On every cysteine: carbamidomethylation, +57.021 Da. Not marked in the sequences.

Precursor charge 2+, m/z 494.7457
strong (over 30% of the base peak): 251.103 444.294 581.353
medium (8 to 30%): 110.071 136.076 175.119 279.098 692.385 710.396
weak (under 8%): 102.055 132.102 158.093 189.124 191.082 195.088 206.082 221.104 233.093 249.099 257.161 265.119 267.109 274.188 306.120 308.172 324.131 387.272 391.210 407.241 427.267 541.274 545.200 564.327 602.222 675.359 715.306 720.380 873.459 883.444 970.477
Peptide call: DYEHGLVR - confident
Explained intensity: 92%
Backbone bonds with an ion: 7 of 7
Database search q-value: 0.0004
From protein: Vitellogenin-6 (vit-6, P18948)
Position in protein: 126-133
Specificity: one end was not made by the enzyme
Identified fragments:
102.055,E immonium
110.071,H immonium
136.076,Y immonium
158.093,y1-NH3
175.119,y1
195.088,int HG
249.099,int EH-H2O
251.103,a2
257.161,y2-NH3
267.109,int EH
274.188,y2
279.098,b2
306.120,int EHG-H2O
308.172,int HGL
324.131,int EHG
387.272,y3
407.241,int HGLV
427.267,y4-NH3
444.294,y4
545.200,b4
564.327,y5-NH3
581.353,y5
602.222,b5
692.385,y6-H2O
710.396,y6
715.306,b6
873.459,y7

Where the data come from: The sample was taken from Caenorhabditis elegans. Sample conditions: strain: syp-4::ha(ie29); gfp::cosa-1(meIs8); genotype: HA-tagged SYP-4, GFP-tagged COSA-1; material: meiotic nuclei from germline; time: young adult (48 hours after L1); medium: peptone-enriched nematode growth medium with E. coli OP50; treatment: bait: anti-HA antibody (SYP-4::HA); extract: anti-HA immunoprecipitation, in-gel digestion. The protein sample was treated with chymotrypsin for digestion.